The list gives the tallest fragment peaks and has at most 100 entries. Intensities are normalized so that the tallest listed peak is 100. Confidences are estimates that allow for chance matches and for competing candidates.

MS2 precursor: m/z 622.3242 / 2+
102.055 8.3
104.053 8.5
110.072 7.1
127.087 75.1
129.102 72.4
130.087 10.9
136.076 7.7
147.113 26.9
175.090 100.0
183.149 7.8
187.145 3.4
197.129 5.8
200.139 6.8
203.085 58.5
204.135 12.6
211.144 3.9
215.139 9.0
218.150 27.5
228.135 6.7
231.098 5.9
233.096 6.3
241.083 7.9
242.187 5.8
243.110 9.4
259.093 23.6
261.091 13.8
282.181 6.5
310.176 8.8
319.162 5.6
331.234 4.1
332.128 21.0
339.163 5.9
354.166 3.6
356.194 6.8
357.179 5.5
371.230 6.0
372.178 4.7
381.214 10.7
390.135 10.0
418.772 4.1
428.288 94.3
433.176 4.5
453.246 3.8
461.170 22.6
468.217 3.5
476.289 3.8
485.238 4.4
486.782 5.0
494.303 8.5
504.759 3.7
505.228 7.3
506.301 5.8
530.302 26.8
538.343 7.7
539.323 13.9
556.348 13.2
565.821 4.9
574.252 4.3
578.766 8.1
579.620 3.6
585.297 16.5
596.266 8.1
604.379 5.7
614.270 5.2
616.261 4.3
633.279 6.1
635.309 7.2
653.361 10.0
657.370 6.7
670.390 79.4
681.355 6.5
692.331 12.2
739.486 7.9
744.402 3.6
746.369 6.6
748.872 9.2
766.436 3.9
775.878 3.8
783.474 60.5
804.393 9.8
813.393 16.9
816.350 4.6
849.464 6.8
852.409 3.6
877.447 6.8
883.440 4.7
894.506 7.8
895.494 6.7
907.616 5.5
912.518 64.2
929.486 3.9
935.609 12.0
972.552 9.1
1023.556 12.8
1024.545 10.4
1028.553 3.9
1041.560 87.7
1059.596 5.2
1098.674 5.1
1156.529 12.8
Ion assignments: 147.113 [y1 +K], 218.150 [y2 +A], 331.234 [y3 +I], 428.288 [y4 +P], 556.348 [y5 +Q], 670.390 [y6 +N], 783.474 [y7 +I], 912.518 [y8 +E], 1041.560 [y9 +E], 203.085 [b2 +AM], 332.128 [b3 +E], 461.170 [b4 +E], 574.252 [b5 +I], 816.350 [b7 +NQ], 129.102 [y1-H2O], 130.087 [y1-NH3], 200.139 [y2-H2O], 539.323 [y5-NH3], 653.361 [y6-NH3], 894.506 [y8-H2O], 895.494 [y8-NH3], 1023.556 [y9-H2O], 175.090 [a2], 433.176 [a4], 183.149 [internal PI-CO], 211.144 [internal PI], 228.135 [internal IN], 231.098 [internal EE-CO], 233.096 [internal ME-CO], 241.083 [internal EE-H2O], 243.110 [internal NQ], 259.093 [internal EE], 261.091 [internal ME], 282.181 [internal PIA], 354.166 [internal EEI-H2O], 356.194 [internal INQ], 357.179 [internal EIN], 372.178 [internal EEI], 390.135 [internal MEE], 453.246 [internal INQP], 485.238 [internal EINQ], 102.055 [imm E], 104.053 [imm M]
Best match: AMEEINQPIAK
Estimated confidence: firm
Modifications: none
Formula: C53H90N14O18S
Theoretical neutral mass: 1242.6278 Da
Bonds covered: 9 of 10
From protein: Carbamoyl phosphate synthase large chain (carB, Q6LYH8)
Location: 134-144
Species: Methanococcus maripaludis
Residues whose order the peaks leave open: A1-M2
Likely interfering peptide: IKEINLGTDHIQGEDGK/3 at m/z 622.99, with 204.135 [y2], 242.187 [b2], 319.162 [y3], 371.230 [b3], 505.228 [y5], 746.369 [y7], 1156.529 [y11]

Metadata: Species listed for the study: Nitratidesulfovibrio vulgaris str. Hildenborough and Methanococcus maripaludis S2. Recorded for this sample: treatment: monoculture; material: whole cells; medium: CCMA medium, anaerobic, 37 °C; time: stationary phase. Enzymatic digestion was performed using trypsin. Data were collected with HCD fragmentation on Orbitrap Exploris 480.